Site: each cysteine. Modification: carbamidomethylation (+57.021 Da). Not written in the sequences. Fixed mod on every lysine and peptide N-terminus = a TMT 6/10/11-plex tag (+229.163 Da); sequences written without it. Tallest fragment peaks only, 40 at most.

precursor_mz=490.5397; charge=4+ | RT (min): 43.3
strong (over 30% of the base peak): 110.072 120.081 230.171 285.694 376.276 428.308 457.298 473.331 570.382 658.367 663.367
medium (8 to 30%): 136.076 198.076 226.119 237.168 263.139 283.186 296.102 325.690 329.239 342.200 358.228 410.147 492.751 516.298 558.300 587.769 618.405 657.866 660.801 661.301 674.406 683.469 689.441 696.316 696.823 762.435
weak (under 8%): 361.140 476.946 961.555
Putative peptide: QVLLYDPQVNSPK (secure)
Cleavages seen: 8 of 12
Protein match: Cullin-5 (Cul5, Q9JJ31)
Protein positions: 646-658
Species: Rattus norvegicus
Observed mass: 1958.130 Da
Order not fixed by the main ion series: Y5-D6, P7-V9, N10-S11
Annotated peaks:
136.076 → imm Y
230.171 → intact tag
237.168 → y2^2+
358.228 → b1
376.276 → y1
457.298 → b2
473.331 → y2
570.382 → b3
674.406 → y4
683.469 → b4
961.555 → b6

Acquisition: Organism of origin: Rattus norvegicus. Conditions of this sample: material: adenohypophysis; multiplexed conditions: negative control and GnRH (gonadorelin) treated. Digestion of the proteins employed trypsin. The instrument in this experiment was Q Exactive HF; ions were fragmented by HCD.